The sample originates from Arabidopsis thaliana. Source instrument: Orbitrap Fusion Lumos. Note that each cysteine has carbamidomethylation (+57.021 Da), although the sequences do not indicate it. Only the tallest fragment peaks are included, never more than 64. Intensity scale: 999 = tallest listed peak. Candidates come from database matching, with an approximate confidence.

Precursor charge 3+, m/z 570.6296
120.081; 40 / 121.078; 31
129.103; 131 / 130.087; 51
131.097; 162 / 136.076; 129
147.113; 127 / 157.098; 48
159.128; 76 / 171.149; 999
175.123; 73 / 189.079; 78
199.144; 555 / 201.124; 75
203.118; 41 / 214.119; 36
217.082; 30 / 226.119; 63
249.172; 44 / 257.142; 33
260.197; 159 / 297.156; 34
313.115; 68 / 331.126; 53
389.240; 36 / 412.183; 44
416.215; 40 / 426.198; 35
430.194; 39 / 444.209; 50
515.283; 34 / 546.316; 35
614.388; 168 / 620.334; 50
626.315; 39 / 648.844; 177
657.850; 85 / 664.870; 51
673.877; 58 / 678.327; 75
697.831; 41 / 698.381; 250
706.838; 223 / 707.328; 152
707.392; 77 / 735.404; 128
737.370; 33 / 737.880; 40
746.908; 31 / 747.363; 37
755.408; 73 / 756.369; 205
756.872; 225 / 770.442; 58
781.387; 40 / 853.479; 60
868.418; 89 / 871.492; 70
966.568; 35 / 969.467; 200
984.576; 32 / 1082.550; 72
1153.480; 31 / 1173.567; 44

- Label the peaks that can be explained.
  147.113 [y1]; 260.197 [y2]; 389.240 [y3]; 614.388 [y5]; 781.387 [y6]; 868.418 [y7]; 969.467 [y8]; 1082.550 [y9]; 678.327 [y12 2+]; 706.838 [y13 2+]; 756.369 [y14 2+]; 199.144 [b2]; 129.103 [y1-H2O]; 130.087 [y1-NH3]; 770.442 [y7-H3PO4]; 426.198 [y7-NH3 2+]; 871.492 [y8-H3PO4]; 984.576 [y9-H3PO4]; 657.850 [y13-H3PO4 2+]; 697.831 [y13-H2O 2+]; 747.363 [y14-H2O 2+]; 171.149 [a2]; 157.098 [internal VG]; 214.119 [internal VGG]; 217.082 [internal SE]; 331.126 [internal GGSE]; 707.328 [y13 2+ isotope]; 756.872 [y14 2+ isotope]

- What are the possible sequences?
  VVVGGSELTSS(+79.97)PKEIK, 0.95

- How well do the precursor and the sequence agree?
  The m/z should be 570.6289 in theory, so the error is +1.2 ppm.

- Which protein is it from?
  Protein REDUCED CHLOROPLAST COVERAGE 2 (REC2, F4JKH6), residues 1443 to 1458.

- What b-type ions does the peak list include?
  b2.

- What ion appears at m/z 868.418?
  m/z 868.418 is assigned as y7, that is, the last 7 residues (SSPKEIK), charge 1+.